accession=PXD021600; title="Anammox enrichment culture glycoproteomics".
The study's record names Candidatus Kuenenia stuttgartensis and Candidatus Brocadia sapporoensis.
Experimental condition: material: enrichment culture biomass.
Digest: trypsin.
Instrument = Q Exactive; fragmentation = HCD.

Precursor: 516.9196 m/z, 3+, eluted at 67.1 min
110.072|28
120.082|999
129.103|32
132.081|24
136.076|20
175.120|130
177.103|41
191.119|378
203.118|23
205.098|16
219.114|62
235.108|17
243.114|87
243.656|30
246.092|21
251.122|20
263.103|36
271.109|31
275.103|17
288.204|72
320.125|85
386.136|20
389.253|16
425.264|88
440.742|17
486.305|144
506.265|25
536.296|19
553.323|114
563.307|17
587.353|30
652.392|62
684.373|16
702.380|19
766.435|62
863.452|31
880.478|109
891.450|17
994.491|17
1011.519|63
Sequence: AFDGFMNNVQHLR
Confidence in the match: firm
Also possible: -
Modifications: none
Molecular formula: C68H101N21O19S
Error: +4.3 ppm
Bonds covered: 9 of 12
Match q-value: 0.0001
Protein match: Glutamate synthase (NADPH) large chain (KsCSTR_11170, Q1PYI0)
Location: 284-296
Marked peaks: 110.072 = immonium H; 120.082 = immonium F; 175.120 = y(1); 177.103 = internal-GF-CO; 191.119 = a(2); 205.098 = internal-GF; 219.114 = b(2); 235.108 = internal-FD-CO; 246.092 = internal-MN; 263.103 = internal-FD; 288.204 = y(2); 320.125 = internal-FDG; 425.264 = y(3); 440.742 = y(7)++; 506.265 = y(8)++; 536.296 = y(4)-NH3; 553.323 = y(4); 652.392 = y(5); 766.435 = y(6); 863.452 = y(7)-NH3; 880.478 = y(7); 994.491 = y(8)-NH3; 1011.519 = y(8)